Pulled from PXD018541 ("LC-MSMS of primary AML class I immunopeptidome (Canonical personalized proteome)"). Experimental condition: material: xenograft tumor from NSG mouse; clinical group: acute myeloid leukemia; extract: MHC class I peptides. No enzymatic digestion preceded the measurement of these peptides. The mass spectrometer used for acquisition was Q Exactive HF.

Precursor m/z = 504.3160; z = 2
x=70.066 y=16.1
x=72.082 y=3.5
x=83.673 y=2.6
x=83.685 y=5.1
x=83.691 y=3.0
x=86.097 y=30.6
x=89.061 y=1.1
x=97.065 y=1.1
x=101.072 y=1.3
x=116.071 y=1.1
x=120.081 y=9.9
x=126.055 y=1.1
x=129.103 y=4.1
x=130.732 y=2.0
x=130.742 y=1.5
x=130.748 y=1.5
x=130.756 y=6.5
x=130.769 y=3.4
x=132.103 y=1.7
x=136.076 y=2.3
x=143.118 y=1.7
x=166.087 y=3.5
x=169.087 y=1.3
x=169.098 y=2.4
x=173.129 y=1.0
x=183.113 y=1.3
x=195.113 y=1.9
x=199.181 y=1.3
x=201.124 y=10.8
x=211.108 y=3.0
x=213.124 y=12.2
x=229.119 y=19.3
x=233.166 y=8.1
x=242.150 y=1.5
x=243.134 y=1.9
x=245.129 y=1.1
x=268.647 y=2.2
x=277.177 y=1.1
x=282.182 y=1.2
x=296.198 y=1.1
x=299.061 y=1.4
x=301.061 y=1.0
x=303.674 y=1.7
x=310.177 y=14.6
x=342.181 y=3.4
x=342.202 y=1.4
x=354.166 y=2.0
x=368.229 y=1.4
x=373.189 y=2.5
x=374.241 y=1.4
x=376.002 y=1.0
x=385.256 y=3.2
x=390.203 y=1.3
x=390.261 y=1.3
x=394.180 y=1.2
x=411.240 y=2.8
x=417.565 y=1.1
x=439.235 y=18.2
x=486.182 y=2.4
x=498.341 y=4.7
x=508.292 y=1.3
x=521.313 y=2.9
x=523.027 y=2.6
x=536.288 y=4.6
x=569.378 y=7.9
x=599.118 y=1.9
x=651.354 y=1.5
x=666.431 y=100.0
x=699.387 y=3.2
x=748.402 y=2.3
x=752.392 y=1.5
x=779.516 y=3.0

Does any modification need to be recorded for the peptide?
No reportable modification.

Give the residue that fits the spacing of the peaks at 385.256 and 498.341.
Observed 113.085, residue mass 113.084, matched to leucine or isoleucine (L/I).

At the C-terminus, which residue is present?
Leucine or isoleucine (L/I)

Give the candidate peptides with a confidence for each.
EVIPALPRL
Match confidence: very high

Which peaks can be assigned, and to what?
70.066 immonium P, 72.082 immonium V, 86.097 immonium L/I, 132.103 y1, 169.098 internal-PA, 201.124 a2, 211.108 b2-H2O, 229.119 b2, 282.182 internal-IPA, 342.202 b3, 368.229 y3-NH3, 385.256 y3, 390.261 y7++, 498.341 y4, 569.378 y5, 666.431 y6, 779.516 y7

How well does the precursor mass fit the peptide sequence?
The theoretical value, m/z 504.3160, yields a relative error of -0.1 ppm.

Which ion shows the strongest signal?
The peak at m/z 666.431 is y6: the last 6 residues (PALPRL), charge 1+.